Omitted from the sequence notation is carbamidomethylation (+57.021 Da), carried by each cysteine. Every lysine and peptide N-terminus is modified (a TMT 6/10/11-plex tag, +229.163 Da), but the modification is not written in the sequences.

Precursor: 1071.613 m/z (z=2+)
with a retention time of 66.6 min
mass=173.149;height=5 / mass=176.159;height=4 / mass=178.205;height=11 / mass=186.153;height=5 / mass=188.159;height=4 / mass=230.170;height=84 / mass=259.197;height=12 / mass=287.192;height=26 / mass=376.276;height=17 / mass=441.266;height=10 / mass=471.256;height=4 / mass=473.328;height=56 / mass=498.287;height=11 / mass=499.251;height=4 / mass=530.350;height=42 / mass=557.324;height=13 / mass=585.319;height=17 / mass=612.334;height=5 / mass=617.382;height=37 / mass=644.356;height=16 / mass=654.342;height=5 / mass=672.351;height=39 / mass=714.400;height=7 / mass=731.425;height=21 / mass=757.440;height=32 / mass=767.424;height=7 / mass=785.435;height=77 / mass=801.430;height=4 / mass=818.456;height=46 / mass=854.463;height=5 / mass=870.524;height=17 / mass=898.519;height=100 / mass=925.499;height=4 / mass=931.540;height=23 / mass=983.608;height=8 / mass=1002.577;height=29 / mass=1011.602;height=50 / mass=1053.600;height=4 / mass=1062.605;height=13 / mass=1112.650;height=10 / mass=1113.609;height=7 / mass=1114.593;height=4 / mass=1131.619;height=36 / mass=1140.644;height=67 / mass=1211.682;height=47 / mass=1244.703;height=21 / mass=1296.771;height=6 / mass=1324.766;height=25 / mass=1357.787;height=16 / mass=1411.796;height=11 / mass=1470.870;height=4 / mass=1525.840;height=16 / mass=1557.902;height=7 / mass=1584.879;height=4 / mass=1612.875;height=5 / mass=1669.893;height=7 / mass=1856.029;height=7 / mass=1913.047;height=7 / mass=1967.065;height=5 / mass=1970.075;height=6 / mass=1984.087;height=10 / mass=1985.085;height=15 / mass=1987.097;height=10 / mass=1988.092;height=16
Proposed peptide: GPGGSSLLIEALSNSGPK, probability 99%
Modifications: only the fixed ones
Elemental formula: C88[13C]8H162N22[15N]2O30
Monoisotopic mass: 2141.2098 Da
Share of listed intensity explained: 90%
Bonds covered: 16 of 17
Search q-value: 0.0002
Order not fixed by the main ion series: P2-G3
Fragment assignments: whole tag at 230.170, a(1) at 259.197, b(1) at 287.192, y(1) at 376.276, b(3) at 441.266, y(2) at 473.328, b(4) at 498.287, internal PGGSSL at 499.251, y(3) at 530.350, a(5) at 557.324, b(5) at 585.319, y(4) at 617.382, a(6) at 644.356, b(6)-H2O at 654.342, b(6) at 672.351, y(5)-NH3 at 714.400, y(5) at 731.425, a(7) at 757.440, b(7)-H2O at 767.424, b(7) at 785.435, y(6)-NH3 at 801.430, y(6) at 818.456, a(8) at 870.524, b(8) at 898.519, y(7) at 931.540, a(9) at 983.608, y(8) at 1002.577, b(9) at 1011.602, prec-H2O²⁺ at 1062.605, a(10) at 1112.650, y(9)-H2O at 1113.609, y(9)-NH3 at 1114.593, y(9) at 1131.619, b(10) at 1140.644, b(11) at 1211.682, y(10) at 1244.703, a(12) at 1296.771, b(12) at 1324.766, y(11) at 1357.787, b(13) at 1411.796, y(12) at 1470.870, b(14) at 1525.840, y(13) at 1557.902, a(15) at 1584.879, b(15) at 1612.875, b(16) at 1669.893, y(17) at 1856.029

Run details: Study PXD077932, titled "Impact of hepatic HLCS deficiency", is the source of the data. Species of origin: Mus musculus. The sample: run type: fraction series; material: liver; genotype: Hlcs floxed; time: 24 h fasted; tmt mix: eGFP-injected control and iCre-injected Hlcs liver knockout; fraction: 11. Cleaved with trypsin. Instrument = Orbitrap Fusion Lumos; fragmentation = HCD.